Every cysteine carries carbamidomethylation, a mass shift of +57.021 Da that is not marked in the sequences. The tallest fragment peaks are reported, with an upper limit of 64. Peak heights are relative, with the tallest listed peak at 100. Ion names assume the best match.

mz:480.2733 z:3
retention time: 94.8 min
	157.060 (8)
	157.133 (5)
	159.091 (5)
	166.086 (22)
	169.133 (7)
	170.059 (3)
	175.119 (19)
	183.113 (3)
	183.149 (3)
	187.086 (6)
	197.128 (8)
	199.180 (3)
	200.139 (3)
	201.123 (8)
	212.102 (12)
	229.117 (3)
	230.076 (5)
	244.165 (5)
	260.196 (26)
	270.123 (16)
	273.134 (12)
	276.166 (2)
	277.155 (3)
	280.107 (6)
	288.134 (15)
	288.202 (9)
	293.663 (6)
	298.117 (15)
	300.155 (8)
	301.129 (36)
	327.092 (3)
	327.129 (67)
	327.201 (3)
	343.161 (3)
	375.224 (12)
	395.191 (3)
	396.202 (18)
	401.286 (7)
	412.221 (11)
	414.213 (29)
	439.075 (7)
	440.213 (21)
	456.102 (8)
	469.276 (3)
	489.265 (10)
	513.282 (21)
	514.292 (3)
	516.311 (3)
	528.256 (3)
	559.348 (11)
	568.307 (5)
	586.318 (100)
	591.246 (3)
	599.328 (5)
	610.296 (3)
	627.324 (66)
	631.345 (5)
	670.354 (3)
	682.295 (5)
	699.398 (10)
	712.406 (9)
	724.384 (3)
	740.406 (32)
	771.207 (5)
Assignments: 260.196 -> y2 +LK, 375.224 -> y3 +D, 489.265 -> y4 +N, 586.318 -> y5 +P, 293.663 -> y5 2+, 699.398 -> y6 +L, 301.129 -> b2 +HY, 414.213 -> b3 +I, 513.282 -> b4 +V, 627.324 -> b5 +N, 740.406 -> b6 +I, 568.307 -> y5-H2O, 396.202 -> b3-H2O, 610.296 -> b5-NH3, 273.134 -> a2, 599.328 -> a5, 201.123 -> internal DL-CO, 212.102 -> internal PN, 229.117 -> internal DL, 230.076 -> internal ND, 277.155 -> internal YI, 327.129 -> internal PND, 327.201 -> internal IVN, 343.161 -> internal NDL, 440.213 -> internal LPND
Plausible peptides:
  HYIVNILPNDLK 99%
PTMs: none
Chemical formula: C67H107N17O18
Precursor mass error: +0.0 ppm
Explained intensity: 66%
Bond coverage: 9 of 11
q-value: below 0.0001
Residues whose order the peaks leave open: H1-Y2, L11-K12

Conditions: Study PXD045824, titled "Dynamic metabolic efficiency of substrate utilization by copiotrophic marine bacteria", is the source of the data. Species in the dataset: Alteromonas macleodii and Ruegeria pomeroyi DSS-3. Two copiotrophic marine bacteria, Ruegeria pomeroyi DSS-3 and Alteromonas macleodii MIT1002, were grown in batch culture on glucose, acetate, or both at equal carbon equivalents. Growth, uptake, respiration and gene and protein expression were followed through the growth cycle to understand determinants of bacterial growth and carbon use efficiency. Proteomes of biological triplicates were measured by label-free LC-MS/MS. Sample conditions: strain: DSS-3; material: cells; medium: acetate. Protease for the digest: trypsin. Acquisition was done on Orbitrap Fusion.